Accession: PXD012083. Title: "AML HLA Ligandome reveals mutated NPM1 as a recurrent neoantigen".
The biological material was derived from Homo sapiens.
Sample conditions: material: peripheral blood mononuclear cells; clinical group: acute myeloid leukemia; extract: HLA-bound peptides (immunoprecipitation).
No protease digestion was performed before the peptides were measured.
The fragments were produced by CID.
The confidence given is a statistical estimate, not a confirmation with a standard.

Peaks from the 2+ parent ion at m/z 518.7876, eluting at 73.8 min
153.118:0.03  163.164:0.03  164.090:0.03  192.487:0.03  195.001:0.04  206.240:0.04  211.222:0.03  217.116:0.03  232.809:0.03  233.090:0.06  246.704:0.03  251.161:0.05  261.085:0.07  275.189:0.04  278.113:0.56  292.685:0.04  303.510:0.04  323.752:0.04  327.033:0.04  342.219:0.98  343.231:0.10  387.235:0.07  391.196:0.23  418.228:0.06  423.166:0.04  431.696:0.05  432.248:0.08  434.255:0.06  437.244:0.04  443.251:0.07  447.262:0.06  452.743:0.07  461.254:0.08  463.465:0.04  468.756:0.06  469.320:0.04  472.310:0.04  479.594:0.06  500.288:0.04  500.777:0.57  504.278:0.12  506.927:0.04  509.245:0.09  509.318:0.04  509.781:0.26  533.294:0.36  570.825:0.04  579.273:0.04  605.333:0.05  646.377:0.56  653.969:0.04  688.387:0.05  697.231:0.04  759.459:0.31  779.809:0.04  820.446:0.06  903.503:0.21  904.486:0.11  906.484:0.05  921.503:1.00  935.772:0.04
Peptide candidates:
  YNILTKSTP, probability 99%
Modifications: none
Chemical formula: C47H77N11O15
Calculated mass: 1035.5601 Da
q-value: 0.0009
Species: Homo sapiens
Neutral mass: 1035.561 Da
Residues whose order the peaks leave open: Y1-N2, K6-S7
Ion assignments: 217.116 y2, 432.248 y4, 533.294 y5, 646.377 y6, 759.459 y7, 278.113 b2, 391.196 b3, 504.278 b4, 605.333 b5, 820.446 b7, 921.503 b8, 461.254 b8++, 261.085 b2-NH3, 903.503 b8-H2O, 904.486 b8-NH3, 452.743 b8-NH3++, 509.781 precursor-H2O++, 343.231 LTK internal, 418.228 TKST internal